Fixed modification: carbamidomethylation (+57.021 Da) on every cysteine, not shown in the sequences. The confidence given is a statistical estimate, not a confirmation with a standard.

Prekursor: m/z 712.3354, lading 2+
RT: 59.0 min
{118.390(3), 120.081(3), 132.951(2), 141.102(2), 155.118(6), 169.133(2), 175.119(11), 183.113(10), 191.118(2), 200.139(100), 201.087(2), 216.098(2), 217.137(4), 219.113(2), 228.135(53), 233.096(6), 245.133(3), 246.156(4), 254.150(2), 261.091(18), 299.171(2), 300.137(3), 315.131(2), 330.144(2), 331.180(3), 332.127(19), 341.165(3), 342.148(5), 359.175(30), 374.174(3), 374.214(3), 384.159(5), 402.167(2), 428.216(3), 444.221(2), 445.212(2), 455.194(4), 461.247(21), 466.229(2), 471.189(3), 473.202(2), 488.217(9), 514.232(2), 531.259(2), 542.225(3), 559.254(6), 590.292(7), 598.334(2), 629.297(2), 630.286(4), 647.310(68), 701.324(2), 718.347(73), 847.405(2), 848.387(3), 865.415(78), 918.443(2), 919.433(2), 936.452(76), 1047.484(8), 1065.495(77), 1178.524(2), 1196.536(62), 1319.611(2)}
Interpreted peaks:
175.119,y1
246.156,y2
374.214,y3
461.247,y4
590.292,y5
647.310,y6
718.347,y7
865.415,y8
936.452,y9
1065.495,y10
1196.536,y11
228.135,b2
359.175,b3
488.217,b4
559.254,b5
1178.524,b11
444.221,y4-NH3
629.297,y6-H2O
630.286,y6-NH3
701.324,y7-NH3
847.405,y8-H2O
848.387,y8-NH3
918.443,y9-H2O
919.433,y9-NH3
1047.484,y10-H2O
341.165,b3-H2O
342.148,b3-NH3
471.189,b4-NH3
542.225,b5-NH3
200.139,a2
331.180,a3
531.259,a5
191.118,internal AF-CO
201.087,internal EA
216.098,internal SQ
217.137,internal LM-CO
219.113,internal AF
233.096,internal ME-CO
245.133,internal LM
261.091,internal ME
332.127,internal MEA
374.174,internal LME
445.212,internal LMEA
120.081,Imm-F
Call: NLMEAFAGESQAR - confident, 99%
Mods: none
Elemental formula: C59H94N18O21S
Theoretical neutral mass: 1422.6562 Da
Error: +0.1 ppm
Protein: Rubrerythrin family protein (GQ588_04790, A0A857DHP0)
Residues: 12-24
Neutral mass: 1422.656 Da
Order not shown by the fragments: N1-L2

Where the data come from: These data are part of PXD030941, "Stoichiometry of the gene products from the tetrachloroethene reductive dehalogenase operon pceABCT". The material is from Dehalobacter restrictus. Sonication lysis, ultracentrifugation into soluble and membrane fractions, RapiGest, reduction/alkylation, Trypsin/LysC digestion, C18 stage tip; nanoLC C18 150 min gradient on Orbitrap Exploris 480, DDA top10 HCD. Proteins were digested with trypsin. Acquisition details: instrument Orbitrap Exploris 480, fragmentation HCD.